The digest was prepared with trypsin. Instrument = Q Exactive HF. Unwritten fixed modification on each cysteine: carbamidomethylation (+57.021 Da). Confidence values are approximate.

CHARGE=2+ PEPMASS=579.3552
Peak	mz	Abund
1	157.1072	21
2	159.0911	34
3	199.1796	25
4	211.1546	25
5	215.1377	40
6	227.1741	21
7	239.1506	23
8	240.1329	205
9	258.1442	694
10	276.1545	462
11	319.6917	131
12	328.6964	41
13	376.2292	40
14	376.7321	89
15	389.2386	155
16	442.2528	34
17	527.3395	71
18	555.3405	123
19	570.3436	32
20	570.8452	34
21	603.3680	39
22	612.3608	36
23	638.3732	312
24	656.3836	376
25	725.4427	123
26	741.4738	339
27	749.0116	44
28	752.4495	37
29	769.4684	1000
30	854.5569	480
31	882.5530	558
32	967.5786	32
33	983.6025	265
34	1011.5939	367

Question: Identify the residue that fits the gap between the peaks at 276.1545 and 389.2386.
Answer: The residue mass of leucine or isoleucine (L/I) is 113.0841, which matches the gap of 113.0841.

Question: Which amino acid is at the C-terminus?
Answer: Lysine [K].

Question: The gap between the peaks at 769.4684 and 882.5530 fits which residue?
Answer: A residue mass of 113.0841, that of leucine or isoleucine (L/I), matches the observed gap of 113.0846.

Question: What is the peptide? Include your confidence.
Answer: RVWITLLEK
Confidence: 99%

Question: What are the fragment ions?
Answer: 159.0911: Imm-W | 199.1796: internal LL-CO | 215.1377: internal IT | 227.1741: internal LL | 239.1506: b2-NH3 | 258.1442: y2-H2O | 276.1545: y2 | 319.6917: b5-H2O²⁺ | 328.6964: b5²⁺ | 376.2292: b6-H2O²⁺ | 389.2386: y3 | 442.2528: b3 | 527.3395: a4 | 555.3405: b4 | 570.3436: precursor-H2O²⁺ | 570.8452: precursor-NH3²⁺ | 603.3680: y5 | 638.3732: b5-H2O | 656.3836: b5 | 741.4738: a6 | 752.4495: b6-NH3 | 769.4684: b6 | 854.5569: a7 | 882.5530: b7 | 983.6025: a8 | 1011.5939: b8